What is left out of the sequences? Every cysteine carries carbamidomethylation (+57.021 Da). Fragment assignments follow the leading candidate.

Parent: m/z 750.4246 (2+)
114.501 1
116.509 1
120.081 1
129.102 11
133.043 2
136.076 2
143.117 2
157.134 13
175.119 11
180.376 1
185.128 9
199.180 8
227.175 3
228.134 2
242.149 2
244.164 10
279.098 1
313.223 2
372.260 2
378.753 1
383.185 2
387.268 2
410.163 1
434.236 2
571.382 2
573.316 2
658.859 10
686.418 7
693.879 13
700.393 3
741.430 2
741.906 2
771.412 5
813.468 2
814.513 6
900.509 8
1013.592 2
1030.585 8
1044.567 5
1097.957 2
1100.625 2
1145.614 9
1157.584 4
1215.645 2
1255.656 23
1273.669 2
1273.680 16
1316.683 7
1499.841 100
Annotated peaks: 175.12 = y1 +R, 387.27 = y3 +VL, 571.38 = y5 +AI, 686.42 = y6 +D, 814.51 = y7 +K, 1030.59 = y9 +SE, 1145.61 = y10 +D, 573.32 = y10++, 1273.68 = y11 +Q, 693.88 = y12++ +L, 227.18 = b2 +IL, 1255.66 = y11-H2O, 199.18 = a2, 741.43 = p-H2O++, 741.91 = p-NH3++, 1499.84 = p
Best candidate: ILQDSEKDAIVLR
Assignment confidence: 0.99
Calculated mass: 1498.8355 Da | Mass error: -0.6 ppm | Bonds covered: 9 of 12 | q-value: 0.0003 | Precursor neutral mass: 1498.835 Da | Order not fixed by the main ion series: S5-E6, A9-I10, V11-L12

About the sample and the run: Species: Nematostella vectensis. Digestion was done with trypsin. The data come from Q Exactive. Fragment peaks have been charge-reduced to 1+ wherever their charge could be determined.